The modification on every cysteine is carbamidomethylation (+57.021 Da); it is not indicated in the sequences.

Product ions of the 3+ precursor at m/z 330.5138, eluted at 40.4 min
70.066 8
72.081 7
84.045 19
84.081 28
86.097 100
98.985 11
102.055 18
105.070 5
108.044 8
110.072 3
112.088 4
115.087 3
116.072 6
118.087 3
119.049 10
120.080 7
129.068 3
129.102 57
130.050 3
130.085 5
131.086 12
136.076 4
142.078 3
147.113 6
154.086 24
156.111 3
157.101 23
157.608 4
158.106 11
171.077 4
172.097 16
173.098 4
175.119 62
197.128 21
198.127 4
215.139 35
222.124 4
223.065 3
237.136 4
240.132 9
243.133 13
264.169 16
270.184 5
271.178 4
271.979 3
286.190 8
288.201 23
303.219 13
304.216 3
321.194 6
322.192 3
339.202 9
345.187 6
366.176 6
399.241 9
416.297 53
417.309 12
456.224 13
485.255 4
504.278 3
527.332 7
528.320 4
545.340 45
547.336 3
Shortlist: {"TDLDELRK": "fair"}
Identified fragments: y1 (147.11); y2 (303.22); y3 (416.30); y4 (545.34); y1-H2O (129.10); y1-NH3 (130.09); y2-NH3 (286.19); y4-H2O (527.33); y4-NH3 (528.32); y4-H2O++ (264.17); immonium E-H2O (84.05); immonium K-NH3 (84.08); immonium L/I (86.10); immonium E (102.06); immonium R-NH3 (112.09)

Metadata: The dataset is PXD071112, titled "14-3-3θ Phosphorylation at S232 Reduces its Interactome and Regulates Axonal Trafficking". Sample: Mus musculus. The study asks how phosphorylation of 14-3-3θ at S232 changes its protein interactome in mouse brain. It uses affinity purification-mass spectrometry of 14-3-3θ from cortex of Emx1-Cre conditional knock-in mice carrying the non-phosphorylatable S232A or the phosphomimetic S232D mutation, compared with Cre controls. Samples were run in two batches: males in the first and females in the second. Experimental condition: material: cerebral cortex; genotype: Cre control; sex: female; time: 3 months of age; extract: anti-14-3-3θ immunoprecipitation. Protease used: trypsin. Fragmentation was carried out by HCD, with LTQ Orbitrap Velos as the instrument.